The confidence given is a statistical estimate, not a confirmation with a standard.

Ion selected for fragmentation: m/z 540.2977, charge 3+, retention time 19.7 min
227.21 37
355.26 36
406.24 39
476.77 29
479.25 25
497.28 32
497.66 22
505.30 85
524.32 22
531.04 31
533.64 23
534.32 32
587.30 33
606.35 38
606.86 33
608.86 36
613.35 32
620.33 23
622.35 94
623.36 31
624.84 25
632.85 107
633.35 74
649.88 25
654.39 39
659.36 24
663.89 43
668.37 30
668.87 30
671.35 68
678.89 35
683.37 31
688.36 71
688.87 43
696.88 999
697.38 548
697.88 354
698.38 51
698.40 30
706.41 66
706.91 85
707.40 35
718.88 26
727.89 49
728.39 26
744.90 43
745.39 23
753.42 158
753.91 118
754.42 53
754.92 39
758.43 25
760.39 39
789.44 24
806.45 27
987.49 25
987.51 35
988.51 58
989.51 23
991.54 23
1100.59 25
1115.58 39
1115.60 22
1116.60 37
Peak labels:
- y3+ +KQM, 406.24
- y4+ +V, 505.30
- y7+ +STI, 806.45
- y9+ +GK, 991.54
- y12++ +GES, 632.85
- y14++ +GA, 696.88
- y15++ +L, 753.42
- b2+ +LL, 227.21
- b4+ +GA, 355.26
Assignment: LLGAGESGKSTIVKQM, 99%
Modifications: none
Elemental formula: C69H123N19O23S
Monoisotopic mass: 1617.8760 Da
Error: -2.9 ppm
Matched intensity: 34%
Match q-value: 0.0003
Order not shown by the fragments: G3-A4, G5-S7, G8-K9, S10-I12, K14-M16

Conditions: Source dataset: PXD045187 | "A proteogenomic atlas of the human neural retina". Species: Homo sapiens. Conditions of this sample: material: neural retina; clinical group: healthy (no visual impairment). Protease for the digest: chymotrypsin. The experiment used timsTOF Pro 2 as its mass spectrometer. MS2 resolution: low (0.5 m/z tolerance).